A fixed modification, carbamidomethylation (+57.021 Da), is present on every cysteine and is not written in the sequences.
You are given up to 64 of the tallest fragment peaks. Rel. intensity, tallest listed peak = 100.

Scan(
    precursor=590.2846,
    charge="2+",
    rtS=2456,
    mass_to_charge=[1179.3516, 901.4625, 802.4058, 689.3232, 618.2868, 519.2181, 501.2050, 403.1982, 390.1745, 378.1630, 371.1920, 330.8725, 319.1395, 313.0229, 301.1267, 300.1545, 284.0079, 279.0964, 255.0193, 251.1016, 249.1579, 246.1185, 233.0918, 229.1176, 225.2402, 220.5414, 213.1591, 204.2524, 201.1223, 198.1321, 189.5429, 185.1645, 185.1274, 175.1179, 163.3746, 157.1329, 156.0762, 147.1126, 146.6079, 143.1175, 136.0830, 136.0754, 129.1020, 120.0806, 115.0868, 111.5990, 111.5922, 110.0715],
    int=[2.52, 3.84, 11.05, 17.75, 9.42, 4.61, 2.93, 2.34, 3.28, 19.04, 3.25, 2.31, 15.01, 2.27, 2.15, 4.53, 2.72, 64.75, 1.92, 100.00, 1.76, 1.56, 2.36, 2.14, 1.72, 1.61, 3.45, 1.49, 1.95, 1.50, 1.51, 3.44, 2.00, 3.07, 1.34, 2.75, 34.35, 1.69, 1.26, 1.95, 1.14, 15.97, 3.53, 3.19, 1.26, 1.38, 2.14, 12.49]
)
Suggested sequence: DYVLAVEAYH
Reliability: very high
Mods: none; Chemical formula: C55H78N12O17; Calculated monoisotopic mass: 1178.5608 Da; Precursor mass error: -5.2 ppm; Cleavages seen: 8 of 9; Protein: Trafficking protein particle complex subunit 12 (TRAPPC12, Q8WVT3); Neutral mass: 1178.555 Da; Stretches of unproven order: D1-Y2
Matched peaks: 251.1016: a2 | 279.0964: b2 | 156.0762: y1 | 378.1630: b3 | 689.3232: y6 | 136.0754: imm Y | 319.1395: y2 | 110.0715: imm H | 802.4058: y7 | 618.2868: y5 | 519.2181: y4 | 300.1545: int(AVE) | 213.1591: int(VL) | 185.1645: int(VL-CO) | 390.1745: y3 | 371.1920: int(AVEA) | 501.2050: y4-H2O | 157.1329: int(LA-CO) | 301.1267: y2-H2O | 229.1176: int(VE) | 185.1274: int(LA) | 201.1223: int(VE-CO)

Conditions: The sample was sourced from Homo sapiens. Fragmentation: HCD.